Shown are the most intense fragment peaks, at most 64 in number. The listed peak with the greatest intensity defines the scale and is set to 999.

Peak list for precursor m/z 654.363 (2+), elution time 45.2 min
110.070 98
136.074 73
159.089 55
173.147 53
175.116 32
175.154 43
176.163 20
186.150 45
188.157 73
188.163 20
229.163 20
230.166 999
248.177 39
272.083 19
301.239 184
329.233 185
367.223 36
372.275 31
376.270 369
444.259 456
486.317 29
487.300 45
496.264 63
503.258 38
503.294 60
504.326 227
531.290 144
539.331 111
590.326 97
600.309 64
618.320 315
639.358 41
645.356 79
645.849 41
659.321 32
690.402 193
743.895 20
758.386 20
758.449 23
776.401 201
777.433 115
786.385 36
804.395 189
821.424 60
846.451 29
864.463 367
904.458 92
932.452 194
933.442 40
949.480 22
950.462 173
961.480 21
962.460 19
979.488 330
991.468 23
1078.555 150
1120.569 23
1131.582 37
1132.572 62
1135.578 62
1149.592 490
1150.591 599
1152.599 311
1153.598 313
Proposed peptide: (+229.16)-VN(+0.98)SSWQK(+229.16) 0.99
Intensity explained: 61% | Cleavages seen: 6 of 6 | Species: Mus musculus
Peak labels: 376.270 (y1); 504.326 (y2); 690.402 (y3); 777.433 (y4); 864.463 (y5); 979.488 (y6); 329.233 (b1); 444.259 (b2); 531.290 (b3); 618.320 (b4); 804.395 (b5); 932.452 (b6); 486.317 (y2-H2O); 487.300 (y2-NH3); 846.451 (y5-H2O); 961.480 (y6-H2O); 962.460 (y6-NH3); 600.309 (b4-H2O); 786.385 (b5-H2O); 301.239 (a1); 503.294 (a3); 590.326 (a4); 776.401 (a5); 904.458 (a6); 645.356 (precursor-H2O++); 645.849 (precursor-NH3++); 159.089 (W immonium); 230.166 (intact tag)

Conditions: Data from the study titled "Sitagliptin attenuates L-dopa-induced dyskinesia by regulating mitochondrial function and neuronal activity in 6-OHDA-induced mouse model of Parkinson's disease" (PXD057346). The sample material stems from Mus musculus. Sample conditions: run type: fraction series; material: striatum; mixed conditions: vehicle + L-dopa and sitagliptin + L-dopa; fraction: fraction 01. Protein cleavage by trypsin. Tandem mass spectra were obtained on Orbitrap Exploris 240 by means of HCD fragmentation.